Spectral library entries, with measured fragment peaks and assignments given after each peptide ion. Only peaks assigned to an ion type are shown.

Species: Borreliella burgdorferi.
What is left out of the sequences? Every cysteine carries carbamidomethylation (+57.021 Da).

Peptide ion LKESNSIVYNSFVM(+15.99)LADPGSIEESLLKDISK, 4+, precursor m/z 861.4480
120.081 356 Imm-F
129.102 526 y1-H2O+
136.076 262 Imm-Y
147.113 134 y1+
201.123 96 internal SI
202.082 95 internal SN
227.175 108 internal LL
233.132 160 internal M(+15.99)L-CO
234.145 185 y2+
247.111 114 internal VM(+15.99)
261.128 100 internal M(+15.99)L
278.115 91 internal YN
332.164 99 internal M(+15.99)LA
347.230 100 y3+
353.219 183 b3-H2O+
360.196 84 internal VM(+15.99)L
447.192 187 internal M(+15.99)LAD
462.256 104 y4+
590.352 137 y5+
659.337 87 b6+
703.437 118 y6+
758.418 999 y14++
772.421 154 b7+
815.932 114 y15++
816.431 159 y15++ iso1
851.450 134 y16++
851.953 193 y16++ iso1
871.490 295 b8+
903.553 193 y8+
907.994 181 y17++
981.509 156 y18++
1032.595 126 y9+
1034.558 121 b9+
1148.592 105 b10+
1161.637 216 y10+
1217.622 132 b11-H2O+
1235.626 125 b11+
1274.721 152 y11+
1361.751 93 y12+
1365.681 85 b12-NH3+
1418.770 106 y13+
1515.826 581 y14+
1630.849 120 y15+
1631.859 170 y15+ iso1
1701.887 102 y16+
Probability: 0.99

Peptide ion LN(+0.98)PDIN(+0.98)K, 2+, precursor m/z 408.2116
84.081 141 Imm-K-NH3
86.097 310 Imm-L/I
88.040 27 Imm-D
129.103 201 y1-H2O+
130.087 86 y1-NH3+
147.113 134 y1+
201.124 999 a2+
229.119 46 b2+
294.156 91 y5++
413.204 119 a4+
441.199 105 b4+
490.252 62 y4+
587.305 424 y5+
702.330 26 y6+
Probability: 0.99